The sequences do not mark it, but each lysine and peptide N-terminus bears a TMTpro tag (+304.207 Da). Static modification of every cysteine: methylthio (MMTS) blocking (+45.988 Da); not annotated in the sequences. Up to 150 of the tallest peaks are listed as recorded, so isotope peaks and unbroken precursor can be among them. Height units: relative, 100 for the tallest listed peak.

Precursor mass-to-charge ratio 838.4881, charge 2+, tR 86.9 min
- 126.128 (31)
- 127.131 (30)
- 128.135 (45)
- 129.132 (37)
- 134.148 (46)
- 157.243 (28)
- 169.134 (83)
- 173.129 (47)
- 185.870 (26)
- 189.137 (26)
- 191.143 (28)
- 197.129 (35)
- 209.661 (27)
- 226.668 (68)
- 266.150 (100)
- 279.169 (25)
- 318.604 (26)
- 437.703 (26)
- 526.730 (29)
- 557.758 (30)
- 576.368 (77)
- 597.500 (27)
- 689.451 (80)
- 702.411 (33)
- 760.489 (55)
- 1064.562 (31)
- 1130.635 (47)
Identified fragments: y7 702.411; b3 576.368; b4 689.451; b9-H2O 1130.635; reporter ion 126.128; reporter ion 127.131; reporter ion 128.135; reporter ion 129.132; reporter ion 134.148
Putative peptide: LASLIDGSSPVSIL
Estimated confidence: possible, 60%
Lower-ranked matches: none of these (possible, 40%)
Observed mass: 1674.962 Da

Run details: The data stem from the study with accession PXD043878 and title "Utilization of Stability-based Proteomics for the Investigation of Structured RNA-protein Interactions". Species: Homo sapiens. Conditions of this sample: strain: LNCaP; material: nuclear lysate. Digestion enzyme: trypsin. For these measurements the instrument was Orbitrap Exploris 480 and fragmentation was done by HCD.